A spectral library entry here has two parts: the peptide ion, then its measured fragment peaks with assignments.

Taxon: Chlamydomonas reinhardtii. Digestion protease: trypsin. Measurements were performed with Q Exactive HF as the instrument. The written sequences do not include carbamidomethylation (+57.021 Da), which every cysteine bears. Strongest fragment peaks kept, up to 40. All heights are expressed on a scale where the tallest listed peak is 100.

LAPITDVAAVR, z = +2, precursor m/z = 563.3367
pico 120.081 intens. 9
pico 129.102 intens. 13
pico 136.076 intens. 12
pico 147.113 intens. 6
pico 175.119 intens. 16 <y(1)>
pico 183.149 intens. 10
pico 210.025 intens. 17
pico 244.166 intens. 18
pico 249.159 intens. 5
pico 276.135 intens. 6
pico 302.133 intens. 5
pico 343.160 intens. 6
pico 346.176 intens. 7
pico 390.200 intens. 6
pico 409.214 intens. 5
pico 416.261 intens. 7 <y(4)>
pico 421.281 intens. 5
pico 433.203 intens. 7
pico 462.253 intens. 10
pico 471.274 intens. 5 <y(9)++>
pico 473.434 intens. 5
pico 487.254 intens. 23
pico 499.297 intens. 15
pico 515.331 intens. 13 <y(5)>
pico 517.272 intens. 5
pico 530.370 intens. 7
pico 532.727 intens. 12
pico 546.305 intens. 9
pico 566.423 intens. 8
pico 619.301 intens. 15
pico 630.354 intens. 15 <y(6)>
pico 700.421 intens. 14
pico 703.359 intens. 12
pico 715.364 intens. 39
pico 724.377 intens. 17
pico 731.406 intens. 100 <y(7)>
pico 799.475 intens. 34
pico 838.428 intens. 26
pico 844.481 intens. 38 <y(8)>
pico 941.541 intens. 37 <y(9)>
Certainty: confident, 99%